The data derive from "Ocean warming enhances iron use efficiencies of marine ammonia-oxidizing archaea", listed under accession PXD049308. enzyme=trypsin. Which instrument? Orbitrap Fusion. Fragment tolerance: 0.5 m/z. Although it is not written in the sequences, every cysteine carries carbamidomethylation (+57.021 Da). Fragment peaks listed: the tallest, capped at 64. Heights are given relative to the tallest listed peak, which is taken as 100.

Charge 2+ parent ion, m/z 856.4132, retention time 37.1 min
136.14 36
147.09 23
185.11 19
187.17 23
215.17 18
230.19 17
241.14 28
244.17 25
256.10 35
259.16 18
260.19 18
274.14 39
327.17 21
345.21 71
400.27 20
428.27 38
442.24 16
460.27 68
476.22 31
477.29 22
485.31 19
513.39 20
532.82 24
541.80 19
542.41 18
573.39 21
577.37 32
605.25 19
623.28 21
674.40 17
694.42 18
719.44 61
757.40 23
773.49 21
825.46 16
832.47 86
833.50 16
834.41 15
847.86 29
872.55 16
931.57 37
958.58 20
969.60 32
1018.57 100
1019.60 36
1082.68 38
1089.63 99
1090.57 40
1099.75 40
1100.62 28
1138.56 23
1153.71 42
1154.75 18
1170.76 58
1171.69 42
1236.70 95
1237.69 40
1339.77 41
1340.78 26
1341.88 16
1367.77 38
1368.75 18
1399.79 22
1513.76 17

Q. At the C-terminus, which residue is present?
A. K = lysine.

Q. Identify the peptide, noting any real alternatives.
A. DSAAMFASVLNQQAMK 0.99

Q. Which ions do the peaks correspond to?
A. 147.09 = y1+; 477.29 = y4+; 719.44 = y6+; 832.47 = y7+; 931.57 = y8+; 1018.57 = y9+; 1089.63 = y10+; 1236.70 = y11+; 1367.77 = y12+; 274.14 = b3+; 345.21 = b4+; 476.22 = b5+; 623.28 = b6+; 694.42 = b7+; 460.27 = y4-NH3+; 185.11 = b2-H2O+; 256.10 = b3-H2O+; 327.17 = b4-H2O+; 605.25 = b6-H2O+; 833.50 = y7+ iso1; 1019.60 = y9+ iso1; 1090.57 = y10+ iso1; 1237.69 = y11+ iso1; 1368.75 = y12+ iso1